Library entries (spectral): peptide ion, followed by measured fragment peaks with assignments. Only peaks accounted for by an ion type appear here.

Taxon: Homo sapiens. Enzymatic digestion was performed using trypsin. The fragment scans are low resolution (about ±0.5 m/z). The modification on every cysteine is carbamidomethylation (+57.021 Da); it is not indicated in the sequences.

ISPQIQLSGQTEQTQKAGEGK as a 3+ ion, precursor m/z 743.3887
173.09	15	a2
201.07	11	b2
204.18	13	y2
390.21	6	y4
426.19	5	b4
443.18	5	y5-18
461.23	9	y5
588.70	6	y11^2+
589.28	8	y6
667.24	7	b6
676.91	100	y19^3+
706.02	9	b13^2+ or y20^3+
725.33	14	y14^2+
781.38	10	y15^2+
818.37	7	y8
845.64	27	y16^2+
901.96	22	y17^2+
1014.90	17	y19^2+
ID confidence: very strong

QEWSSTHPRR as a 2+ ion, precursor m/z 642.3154
157.13	4	y1-18
159.06	4	imm. W
175.14	23	y1
230.12	4	a2
240.11	3	b2-18
258.13	7	b2
411.22	7	y3-17
412.29	2	y3-17 iso1
428.31	6	y3
444.15	2	b3
513.77	19	y8^2+
548.35	3	y4-17
565.25	2	y4
633.81	100	p-18^2+
823.41	4	y7-17
840.32	4	y7
1009.51	4	y8-17
1026.54	3	y8
1092.47	2	b9-17
1109.48	8	b9
1110.54	4	b9 iso1
ID confidence: very strong